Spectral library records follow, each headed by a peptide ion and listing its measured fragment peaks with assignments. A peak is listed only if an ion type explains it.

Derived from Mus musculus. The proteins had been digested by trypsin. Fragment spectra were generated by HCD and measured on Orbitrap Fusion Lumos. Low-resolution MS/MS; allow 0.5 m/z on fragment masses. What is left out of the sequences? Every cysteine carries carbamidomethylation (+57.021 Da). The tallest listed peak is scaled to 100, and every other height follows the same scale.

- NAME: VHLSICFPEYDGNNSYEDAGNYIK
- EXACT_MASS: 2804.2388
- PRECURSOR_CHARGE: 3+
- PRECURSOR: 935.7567
# Ion m/z,Relative [%],label
130.31,22,y1-NH3
136.19,79,imm(Y)
147.22,40,y1
237.34,52,b2
260.44,36,y2
350.50,52,b3
419.38,28,b4-H2O
423.35,23,y3
437.46,42,b4
532.46,65,b5-H2O
537.66,23,y4
550.27,27,b5
594.39,73,y5
665.42,52,y6
666.28,24,y6 isotope
710.50,100,b6
780.36,61,y7 or y14++
857.43,32,b7
1273.78,29,y11 or b22++
Match probability: 99%

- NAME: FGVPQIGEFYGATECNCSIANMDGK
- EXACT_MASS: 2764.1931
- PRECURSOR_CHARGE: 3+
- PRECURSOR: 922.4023
# Ion m/z,Relative [%],label
129.27,56,y1-H2O
136.17,20,imm(Y)
147.26,17,y1
201.27,22,b4++
204.42,28,y2
304.33,16,b3
319.36,35,y3
450.29,31,y4
529.53,16,b5
564.36,43,y5
614.57,14,a6
635.46,100,y6
636.54,24,y6 isotope
642.56,46,b6
700.18,16,y12++
750.33,13,y13++
1269.63,15,y11
Match probability: 99%